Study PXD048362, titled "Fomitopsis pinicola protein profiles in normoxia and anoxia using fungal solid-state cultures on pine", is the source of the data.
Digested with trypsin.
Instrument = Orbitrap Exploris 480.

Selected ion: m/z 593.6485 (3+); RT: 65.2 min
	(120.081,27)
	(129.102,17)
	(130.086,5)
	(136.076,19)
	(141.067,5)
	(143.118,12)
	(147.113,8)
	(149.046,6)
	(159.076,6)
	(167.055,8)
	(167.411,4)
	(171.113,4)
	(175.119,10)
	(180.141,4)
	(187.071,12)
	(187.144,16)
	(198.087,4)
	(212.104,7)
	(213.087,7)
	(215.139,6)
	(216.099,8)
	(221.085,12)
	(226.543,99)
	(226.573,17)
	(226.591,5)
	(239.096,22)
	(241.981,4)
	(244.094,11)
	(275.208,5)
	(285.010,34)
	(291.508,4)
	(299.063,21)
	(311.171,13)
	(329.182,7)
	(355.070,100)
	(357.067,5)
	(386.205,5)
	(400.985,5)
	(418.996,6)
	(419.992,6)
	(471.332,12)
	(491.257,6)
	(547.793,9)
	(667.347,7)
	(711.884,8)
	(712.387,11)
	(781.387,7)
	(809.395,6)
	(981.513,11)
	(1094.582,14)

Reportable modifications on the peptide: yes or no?
Negative.

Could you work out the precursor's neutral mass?
The m/z less the proton mass (1.00728), all multiplied by 3, is 1777.924 Da.

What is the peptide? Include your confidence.
- ADGINTILSLNHAFHR - 0.99

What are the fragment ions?
175.119 is y1 +R, 667.347 is y5, 781.387 is y6 +N, 981.513 is y8 +SL, 491.257 is y8 2+, 1094.582 is y9 +L, 547.793 is y9 2+, 711.884 is y12 2+ +NTI, 187.071 is b2 +AD, 244.094 is b3 +G, 159.076 is a2, 216.099 is a3, 311.171 is INT-H2O internal, 329.182 is INT internal, 386.205 is GINT internal, 120.081 is immonium F, 712.387 is y12 2+ iso1